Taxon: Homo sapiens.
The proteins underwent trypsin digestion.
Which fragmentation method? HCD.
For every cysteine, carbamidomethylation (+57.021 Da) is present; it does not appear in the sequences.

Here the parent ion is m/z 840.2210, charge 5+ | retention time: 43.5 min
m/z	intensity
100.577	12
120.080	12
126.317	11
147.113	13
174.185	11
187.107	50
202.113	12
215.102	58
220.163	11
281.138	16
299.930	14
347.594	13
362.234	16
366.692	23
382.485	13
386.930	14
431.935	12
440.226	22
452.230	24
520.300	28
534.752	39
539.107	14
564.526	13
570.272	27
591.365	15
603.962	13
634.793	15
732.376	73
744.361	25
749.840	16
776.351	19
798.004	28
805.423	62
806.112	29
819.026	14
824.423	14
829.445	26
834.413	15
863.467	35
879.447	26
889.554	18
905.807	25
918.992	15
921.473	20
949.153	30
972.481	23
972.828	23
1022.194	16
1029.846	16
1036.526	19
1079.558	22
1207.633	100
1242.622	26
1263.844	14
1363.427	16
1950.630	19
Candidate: VDPAGRYFAGTM(ox)AEETAPAVLERHQGALYSLFPDHHVK
ID confidence: fairly high, 90%
Modified residues: oxidation on M12; Mass error: +3.5 ppm; Matched intensity: 43%; Source protein: Regucalcin (RGN, Q15493); Species: Homo sapiens
Identified fragments: {"1207.633": "y21++", "732.376": "y6+", "805.423": "y21+++", "215.102": "b2+", "187.107": "a2+", "520.300": "y4+", "1242.622": "y10+", "879.447": "y7+", "905.807": "y24+++", "366.692": "y6++", "972.481": "y26+++", "1079.558": "y9+", "440.226": "y7++", "147.113": "y1+", "120.080": "imm F"}